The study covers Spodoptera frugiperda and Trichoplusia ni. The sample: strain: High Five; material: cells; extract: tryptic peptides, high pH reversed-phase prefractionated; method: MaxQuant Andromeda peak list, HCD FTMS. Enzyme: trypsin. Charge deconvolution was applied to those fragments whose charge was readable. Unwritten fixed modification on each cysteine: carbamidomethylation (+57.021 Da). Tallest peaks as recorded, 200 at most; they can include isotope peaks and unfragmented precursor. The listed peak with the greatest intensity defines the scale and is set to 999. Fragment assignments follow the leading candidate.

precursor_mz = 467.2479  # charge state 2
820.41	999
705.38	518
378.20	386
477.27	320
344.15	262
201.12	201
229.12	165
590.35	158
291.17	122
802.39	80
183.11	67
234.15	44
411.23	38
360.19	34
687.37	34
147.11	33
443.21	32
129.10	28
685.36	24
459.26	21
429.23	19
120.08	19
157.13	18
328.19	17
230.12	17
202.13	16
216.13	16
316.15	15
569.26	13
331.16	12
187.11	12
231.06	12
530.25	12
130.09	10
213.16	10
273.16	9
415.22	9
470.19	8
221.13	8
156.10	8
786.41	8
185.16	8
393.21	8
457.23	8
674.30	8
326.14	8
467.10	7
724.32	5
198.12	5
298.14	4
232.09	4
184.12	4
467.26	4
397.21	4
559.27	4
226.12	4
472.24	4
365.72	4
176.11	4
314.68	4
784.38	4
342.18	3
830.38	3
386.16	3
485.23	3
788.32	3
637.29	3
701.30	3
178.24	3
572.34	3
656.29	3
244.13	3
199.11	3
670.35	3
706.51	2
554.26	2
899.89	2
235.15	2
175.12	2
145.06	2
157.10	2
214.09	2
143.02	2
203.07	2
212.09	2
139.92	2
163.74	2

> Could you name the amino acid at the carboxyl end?
Lysine, K.

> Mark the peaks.
820.41  y8
705.38  y7
378.20  y4
477.27  y5
344.15  b3
201.12  a2
229.12  b2
590.35  y6
291.17  y3
802.39  y8-H2O
234.15  y2
360.19  y4-H2O
687.37  y7-H2O
147.11  y1
443.21  int DDIV
129.10  y1-H2O
459.26  y5-H2O
429.23  a4
328.19  int DIV
230.12  b2 iso1
202.13  a2 iso1
216.13  y2-H2O
316.15  a3
331.16  int VSGS
187.11  int VS
231.06  int DD
130.09  y1-NH3
213.16  int IV
273.16  y3-H2O
415.22  int DIVS
185.16  int IV-CO
457.23  b4
326.14  b3-H2O
232.09  int SGS
226.12  int VSG-H2O
572.34  y6-H2O
244.13  int VSG
235.15  y2 iso1
145.06  int SG
203.07  int DD-CO

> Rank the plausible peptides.
IDDIVSGSK
Reliability: 0.99

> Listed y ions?
y1, y2, y3, y4, y5, y6, y7 and y8.